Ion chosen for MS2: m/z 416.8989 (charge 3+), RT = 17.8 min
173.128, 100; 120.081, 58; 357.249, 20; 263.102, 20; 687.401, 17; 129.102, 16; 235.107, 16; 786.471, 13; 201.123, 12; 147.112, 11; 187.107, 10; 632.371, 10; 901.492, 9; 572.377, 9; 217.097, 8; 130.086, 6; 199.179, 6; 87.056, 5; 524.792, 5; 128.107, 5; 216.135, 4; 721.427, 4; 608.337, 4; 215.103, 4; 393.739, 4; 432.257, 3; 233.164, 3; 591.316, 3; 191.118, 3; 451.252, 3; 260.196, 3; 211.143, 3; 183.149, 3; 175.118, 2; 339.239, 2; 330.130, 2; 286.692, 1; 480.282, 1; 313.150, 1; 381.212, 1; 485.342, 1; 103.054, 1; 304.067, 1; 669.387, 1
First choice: SLFDVDSKPLK (confidence 99%)
Calculated monoisotopic mass: 1247.6762 Da
Error: -1.0 ppm
Intensity explained: 85%
Backbone bonds with an ion: 9 of 10
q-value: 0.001
Fragment assignments:
* 120.081 = Imm-F
* 129.102 = y1-H2O+
* 130.086 = y1-NH3+
* 147.112 = y1+
* 173.128 = a2+
* 183.149 = int PL-CO
* 187.107 = int DV-CO
* 201.123 = b2+
* 211.143 = int PL
* 215.103 = int DV
* 216.135 = int SK
* 235.107 = int FD-CO
* 260.196 = y2+
* 263.102 = int FD
* 286.692 = y5++
* 330.130 = int DVD
* 339.239 = y3-H2O+
* 357.249 = y3+
* 393.739 = y7++
* 451.252 = y8++
* 485.342 = y4+
* 524.792 = y9++
* 572.377 = y5+
* 669.387 = y6-H2O+
* 687.401 = y6+
* 786.471 = y7+
* 901.492 = y8+

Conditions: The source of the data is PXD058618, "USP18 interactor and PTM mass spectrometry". The sample is from Homo sapiens. The study asks which features make USP18 specific for deconjugating ISG15, by comparison with its inactive paralog USP41. For mass spectrometry, USP18 was expressed in HEK293T cells, pulled down by FLAG immunoprecipitation (with FLAG-tagged ISG15), and the USP18 gel band was analysed for interactors and post-translational modifications against a control pulldown. Experimental condition: strain: HEK293T; material: cells (immunoprecipitate gel band); extract: anti-FLAG immunoprecipitation. The sample was digested using trypsin. Run on Q Exactive HF, fragmented with HCD.